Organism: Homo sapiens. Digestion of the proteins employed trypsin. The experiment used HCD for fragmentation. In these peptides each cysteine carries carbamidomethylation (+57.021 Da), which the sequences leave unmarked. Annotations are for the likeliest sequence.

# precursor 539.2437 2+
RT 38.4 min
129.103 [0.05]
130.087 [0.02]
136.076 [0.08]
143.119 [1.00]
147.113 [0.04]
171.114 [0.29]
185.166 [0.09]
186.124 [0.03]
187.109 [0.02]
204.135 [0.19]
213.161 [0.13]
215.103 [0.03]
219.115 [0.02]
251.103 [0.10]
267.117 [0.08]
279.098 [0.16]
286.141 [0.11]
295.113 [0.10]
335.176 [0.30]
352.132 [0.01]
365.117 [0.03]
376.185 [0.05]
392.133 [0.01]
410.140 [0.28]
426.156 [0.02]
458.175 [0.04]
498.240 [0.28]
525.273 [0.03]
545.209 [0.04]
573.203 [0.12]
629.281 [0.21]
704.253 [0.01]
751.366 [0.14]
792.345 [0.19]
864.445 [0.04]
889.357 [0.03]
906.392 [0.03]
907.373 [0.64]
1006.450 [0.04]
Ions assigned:
147.113 → y1 +K
204.135 → y2 +G
335.176 → y3 +M
498.240 → y4 +Y
629.281 → y5 +M
792.345 → y6 +Y
907.373 → y7 +N[Deamidated]
1006.450 → y8 +V
171.114 → b2 +AV
286.141 → b3 +N[Deamidated]
129.103 → y1-18
130.087 → y1-17
186.124 → y2-18
187.109 → y2-17
143.119 → a2
215.103 → int(VN[Deamidated])
251.103 → int(N[Deamidated]Y-28)
267.117 → int(YM-28)
279.098 → int(N[Deamidated]Y)
295.113 → int(YM)
352.132 → int(YMG)
410.140 → int(N[Deamidated]YM)
426.156 → int(MYM)
458.175 → int(YMY)
573.203 → int(N[Deamidated]YMY)
136.076 → immonium Y
Possible identities:
- AVN[Deamidated]YMYMGK (very strong, 99%)
Modified residues: deamidation on N3
Molecular formula: C48H72N10O14S2
Calculated monoisotopic mass: 1076.4671 Da
Mass error: +5.3 ppm
Share of listed intensity explained: 87%
Protein match: Prostaglandin reductase 3 (PTGR3, Q8N4Q0)
Residues: 352-360
Protein's organism: Homo sapiens
Neutral mass: 1076.473 Da